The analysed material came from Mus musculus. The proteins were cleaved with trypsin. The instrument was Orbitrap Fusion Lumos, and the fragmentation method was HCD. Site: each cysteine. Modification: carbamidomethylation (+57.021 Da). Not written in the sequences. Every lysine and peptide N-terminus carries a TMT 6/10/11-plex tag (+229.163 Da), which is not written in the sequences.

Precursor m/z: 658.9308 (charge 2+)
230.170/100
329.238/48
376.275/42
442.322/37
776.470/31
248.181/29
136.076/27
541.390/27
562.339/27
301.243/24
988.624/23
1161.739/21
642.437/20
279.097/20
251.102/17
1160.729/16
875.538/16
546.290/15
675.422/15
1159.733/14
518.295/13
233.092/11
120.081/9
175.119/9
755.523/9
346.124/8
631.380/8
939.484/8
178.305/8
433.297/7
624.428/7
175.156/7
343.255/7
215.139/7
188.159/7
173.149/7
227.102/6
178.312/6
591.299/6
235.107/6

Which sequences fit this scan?
VLVTLGEK
Assignment confidence: 99%
Close rivals: none

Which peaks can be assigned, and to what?
376.275 y1 +K; 562.339 y3 +GE; 675.422 y4 +L; 776.470 y5 +T; 875.538 y6 +V; 988.624 y7 +L; 329.238 b1 +V; 442.322 b2 +L; 541.390 b3 +V; 642.437 b4 +T; 755.523 b5 +L; 624.428 b4-18; 301.243 a1; 215.139 TL internal; 230.170 cleaved tag

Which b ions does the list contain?
b1, b2, b3, b4 and b5.

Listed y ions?
y1, y3, y4, y5, y6 and y7.